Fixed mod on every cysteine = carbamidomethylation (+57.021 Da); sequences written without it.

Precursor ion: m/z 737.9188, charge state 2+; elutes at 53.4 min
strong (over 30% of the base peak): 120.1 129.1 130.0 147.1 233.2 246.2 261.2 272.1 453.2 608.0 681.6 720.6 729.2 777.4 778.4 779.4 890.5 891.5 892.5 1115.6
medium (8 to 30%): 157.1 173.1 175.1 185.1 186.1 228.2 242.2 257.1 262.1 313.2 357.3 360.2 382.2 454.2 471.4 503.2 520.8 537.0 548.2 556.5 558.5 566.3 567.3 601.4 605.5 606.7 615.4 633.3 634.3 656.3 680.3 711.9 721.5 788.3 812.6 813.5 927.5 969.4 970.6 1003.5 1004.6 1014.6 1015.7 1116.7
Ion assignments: 147.1 [y1] | 246.2 [y2] | 656.3 [y6] | 812.6 [y7] | 927.5 [y8] | 1014.6 [y9] | 1115.6 [y10] | 558.5 [y10²⁺] | 608.0 [y11²⁺] | 681.6 [y12²⁺] | 261.2 [b2] | 360.2 [b3] | 548.2 [b5] | 129.1 [y1-H2O] | 228.2 [y2-H2O] | 357.3 [y3-H2O] | 233.2 [a2] | 729.2 [precursor-H2O²⁺] | 120.1 [F immonium] | 1116.7 [y10 isotope]
Best hit: IFVTSDRPLAEVK 0.99
Chemical formula: C67H111N17O20 | Theoretical neutral mass: 1473.8191 Da | Precursor mass error: +2.7 ppm | Bond coverage: 9 of 12 | Stretches of unproven order: P8-E11

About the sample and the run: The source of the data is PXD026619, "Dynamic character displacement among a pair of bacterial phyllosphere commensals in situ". Organisms in this study: Rhizobium sp. Leaf68 and Sphingomonas sp. Leaf257. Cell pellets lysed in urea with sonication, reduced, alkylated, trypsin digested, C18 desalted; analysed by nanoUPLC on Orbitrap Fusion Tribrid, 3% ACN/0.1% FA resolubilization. Digested with trypsin. Instrument: Orbitrap Fusion, HCD. Expect fragment mass errors of up to 0.5 m/z.